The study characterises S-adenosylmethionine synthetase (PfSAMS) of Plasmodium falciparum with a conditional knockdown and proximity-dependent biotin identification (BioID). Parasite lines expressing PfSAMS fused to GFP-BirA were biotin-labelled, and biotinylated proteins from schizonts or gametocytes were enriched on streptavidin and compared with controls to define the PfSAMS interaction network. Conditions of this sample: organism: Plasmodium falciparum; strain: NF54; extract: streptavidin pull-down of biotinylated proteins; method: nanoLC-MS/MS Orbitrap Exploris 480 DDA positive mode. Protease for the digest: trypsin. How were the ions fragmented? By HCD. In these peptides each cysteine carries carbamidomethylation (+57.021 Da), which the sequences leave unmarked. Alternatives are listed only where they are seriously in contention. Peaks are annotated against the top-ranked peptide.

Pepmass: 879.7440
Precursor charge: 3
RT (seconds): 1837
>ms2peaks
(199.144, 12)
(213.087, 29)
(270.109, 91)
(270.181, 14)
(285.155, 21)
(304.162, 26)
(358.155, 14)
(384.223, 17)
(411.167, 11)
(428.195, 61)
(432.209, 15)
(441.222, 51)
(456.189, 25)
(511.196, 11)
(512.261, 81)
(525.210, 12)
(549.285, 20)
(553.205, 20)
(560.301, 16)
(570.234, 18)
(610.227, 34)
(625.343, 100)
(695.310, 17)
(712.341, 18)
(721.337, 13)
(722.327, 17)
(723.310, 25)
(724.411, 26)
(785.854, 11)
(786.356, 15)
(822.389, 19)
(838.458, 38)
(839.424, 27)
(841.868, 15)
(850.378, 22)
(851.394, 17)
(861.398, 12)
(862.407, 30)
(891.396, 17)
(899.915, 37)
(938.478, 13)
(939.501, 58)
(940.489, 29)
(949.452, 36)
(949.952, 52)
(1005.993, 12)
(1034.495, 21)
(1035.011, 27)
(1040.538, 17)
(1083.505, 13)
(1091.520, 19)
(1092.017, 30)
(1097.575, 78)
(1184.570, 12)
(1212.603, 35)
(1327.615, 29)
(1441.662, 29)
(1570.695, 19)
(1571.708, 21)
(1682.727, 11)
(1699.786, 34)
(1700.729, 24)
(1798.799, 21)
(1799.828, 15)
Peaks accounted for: int. VV 199.144 | int. PD 213.087 | b3 270.109 | int. GIV 270.181 | int. NGI 285.155 | y2 304.162 | int. NGIV 384.223 | a4 428.195 | y3 441.222 | b4 456.189 | y4 512.261 | y10++ 549.285 | b5-NH3 553.205 | b5 570.234 | b6-NH3 610.227 | y5 625.343 | y13-H2O++ 712.341 | y13++ 721.337 | b7-H2O 722.327 | b7-NH3 723.310 | y6 724.411 | y14++ 785.854 | y14++ 13C 786.356 | b8-NH3 822.389 | y7 838.458 | y15-NH3++ 841.868 | y15++ 850.378 | y16-NH3++ 891.396 | y16++ 899.915 | b9 938.478 | y8 939.501 | y17++ 949.452 | y17++ 13C 949.952 | y18++ 1005.993 | y19++ 1034.495 | y9 1040.538 | y20++ 1091.520 | y20++ 13C 1092.017 | y10 1097.575 | y21++ 1184.570 | y11 1212.603 | y12 1327.615 | y13 1441.662 | y14 1570.695 | y14 13C 1571.708 | y15-NH3 1682.727 | y15 1699.786 | y16 1798.799
ID: GPDWNGIVVEENDDGTTNVLAHER
Confidence: almost certain, 99%
Could also be: none
Monoisotopic mass: 2636.2103 Da; Precursor error: -0.0 ppm; Intensity explained: 83%; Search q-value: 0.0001